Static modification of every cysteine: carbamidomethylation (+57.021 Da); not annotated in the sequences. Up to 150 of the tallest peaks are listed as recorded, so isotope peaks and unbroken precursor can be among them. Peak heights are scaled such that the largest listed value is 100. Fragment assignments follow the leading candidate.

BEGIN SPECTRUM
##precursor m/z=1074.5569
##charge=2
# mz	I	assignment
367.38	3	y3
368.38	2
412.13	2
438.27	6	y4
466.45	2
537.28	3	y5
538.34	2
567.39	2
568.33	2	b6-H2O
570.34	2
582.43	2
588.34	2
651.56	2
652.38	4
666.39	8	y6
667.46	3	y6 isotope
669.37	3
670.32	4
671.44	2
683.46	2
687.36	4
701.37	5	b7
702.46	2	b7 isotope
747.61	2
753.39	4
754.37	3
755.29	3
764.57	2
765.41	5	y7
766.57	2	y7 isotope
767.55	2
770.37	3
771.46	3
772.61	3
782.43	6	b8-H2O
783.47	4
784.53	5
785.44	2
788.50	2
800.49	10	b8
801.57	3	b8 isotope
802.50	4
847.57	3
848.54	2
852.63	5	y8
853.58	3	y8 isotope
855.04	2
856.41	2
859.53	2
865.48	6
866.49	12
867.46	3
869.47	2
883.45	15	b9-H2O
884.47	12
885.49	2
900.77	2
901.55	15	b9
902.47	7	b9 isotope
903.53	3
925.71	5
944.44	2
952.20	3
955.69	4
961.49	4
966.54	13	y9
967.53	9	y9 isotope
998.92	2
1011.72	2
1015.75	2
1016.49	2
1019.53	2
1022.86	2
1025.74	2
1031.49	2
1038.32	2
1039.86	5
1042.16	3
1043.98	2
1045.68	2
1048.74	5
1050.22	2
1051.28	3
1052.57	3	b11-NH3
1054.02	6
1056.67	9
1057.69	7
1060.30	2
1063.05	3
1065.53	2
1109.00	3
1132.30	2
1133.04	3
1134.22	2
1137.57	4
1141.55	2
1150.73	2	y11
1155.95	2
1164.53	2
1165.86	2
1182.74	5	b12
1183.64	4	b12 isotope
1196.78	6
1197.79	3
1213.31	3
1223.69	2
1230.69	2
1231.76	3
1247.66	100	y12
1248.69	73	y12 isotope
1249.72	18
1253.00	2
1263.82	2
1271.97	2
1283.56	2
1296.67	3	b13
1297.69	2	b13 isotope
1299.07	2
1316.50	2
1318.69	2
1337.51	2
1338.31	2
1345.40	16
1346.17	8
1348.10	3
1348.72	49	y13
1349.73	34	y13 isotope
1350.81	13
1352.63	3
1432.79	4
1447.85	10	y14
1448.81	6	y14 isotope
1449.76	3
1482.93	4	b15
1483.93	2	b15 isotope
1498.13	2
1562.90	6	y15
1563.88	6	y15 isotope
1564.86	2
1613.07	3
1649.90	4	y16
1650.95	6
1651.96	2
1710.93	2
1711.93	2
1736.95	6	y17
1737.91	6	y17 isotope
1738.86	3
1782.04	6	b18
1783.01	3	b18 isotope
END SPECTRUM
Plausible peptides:
1. INALSSDVTPALNSVEVAGYK (90%)
Formula: C94H154N24O33
Theoretical neutral mass: 2147.1110 Da
Matched intensity: 57%
Backbone bonds with an ion: 14 of 20
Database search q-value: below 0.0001
Measured neutral mass: 2147.099 Da
Residues the ladder does not order: I1-L4, A11-L12, G19-K21

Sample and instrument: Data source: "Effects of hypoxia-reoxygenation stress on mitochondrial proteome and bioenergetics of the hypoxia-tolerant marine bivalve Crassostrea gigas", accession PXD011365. Material from Magallana gigas was analysed. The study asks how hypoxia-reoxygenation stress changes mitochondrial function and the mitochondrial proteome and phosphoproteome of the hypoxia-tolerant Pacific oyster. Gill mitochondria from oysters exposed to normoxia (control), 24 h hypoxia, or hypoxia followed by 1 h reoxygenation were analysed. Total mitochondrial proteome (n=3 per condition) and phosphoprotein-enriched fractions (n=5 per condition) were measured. Experimental condition: material: gill mitochondria; extract: phosphoprotein-enriched mitochondrial proteins. The sample was digested using trypsin. The fragment scans are low resolution (about ±0.5 m/z).